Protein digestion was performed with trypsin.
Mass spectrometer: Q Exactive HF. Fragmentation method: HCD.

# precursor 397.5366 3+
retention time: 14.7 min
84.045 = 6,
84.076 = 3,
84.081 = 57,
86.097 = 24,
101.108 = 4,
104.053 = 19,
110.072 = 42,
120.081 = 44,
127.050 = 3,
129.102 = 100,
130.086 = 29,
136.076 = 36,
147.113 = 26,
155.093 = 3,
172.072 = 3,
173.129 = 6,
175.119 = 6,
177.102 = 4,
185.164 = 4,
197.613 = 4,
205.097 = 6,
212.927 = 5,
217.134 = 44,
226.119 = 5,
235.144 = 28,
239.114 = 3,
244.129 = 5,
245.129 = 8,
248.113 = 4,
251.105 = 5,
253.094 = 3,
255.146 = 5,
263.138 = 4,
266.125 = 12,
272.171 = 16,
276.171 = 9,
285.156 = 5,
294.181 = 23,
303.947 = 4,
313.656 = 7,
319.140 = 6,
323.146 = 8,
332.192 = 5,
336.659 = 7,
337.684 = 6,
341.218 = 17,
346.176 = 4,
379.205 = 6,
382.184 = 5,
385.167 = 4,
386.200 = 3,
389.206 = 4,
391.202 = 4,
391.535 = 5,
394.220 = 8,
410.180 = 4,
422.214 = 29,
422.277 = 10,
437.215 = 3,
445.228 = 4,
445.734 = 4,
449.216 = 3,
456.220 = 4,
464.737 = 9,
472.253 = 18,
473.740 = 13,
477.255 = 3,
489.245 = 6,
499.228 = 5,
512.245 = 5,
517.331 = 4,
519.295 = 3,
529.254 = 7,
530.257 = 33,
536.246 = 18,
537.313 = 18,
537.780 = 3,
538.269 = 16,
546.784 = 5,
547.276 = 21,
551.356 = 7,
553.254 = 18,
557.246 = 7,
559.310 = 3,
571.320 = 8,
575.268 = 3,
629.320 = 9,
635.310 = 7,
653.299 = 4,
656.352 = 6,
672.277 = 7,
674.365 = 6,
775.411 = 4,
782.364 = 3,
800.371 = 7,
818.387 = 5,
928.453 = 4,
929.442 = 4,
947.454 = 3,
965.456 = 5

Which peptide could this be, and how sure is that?
1) PFGNTHN[Deamidated]KFK [confident]

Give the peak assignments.
84.081 = Imm-K-NH3, 101.108 = Imm-K, 110.072 = Imm-H, 120.081 = Imm-F, 129.102 = y1-H2O, 130.086 = y1-NH3, 147.113 = y1, 217.134 = a2, 245.129 = b2, 276.171 = y2-H2O, 294.181 = y2, 319.140 = b6-NH3^2+, 337.684 = y5^2+, 379.205 = y6-H2O^2+, 385.167 = b7^2+, 391.535 = precursor-H2O^3+, 410.180 = internal GNTH, 422.277 = y3, 445.228 = y7^2+, 445.734 = y7^2+ M+1, 449.216 = b8^2+, 464.737 = y8-H2O^2+, 473.740 = y8^2+, 499.228 = b5-H2O, 519.295 = y4-H2O, 537.313 = y4, 538.269 = y9-H2O^2+, 547.276 = y9^2+, 674.365 = y5, 775.411 = y6, 928.453 = y8-H2O, 929.442 = y8-NH3

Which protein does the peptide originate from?
Creatine kinase M-type (Ckm, P07310), residues 2 to 11.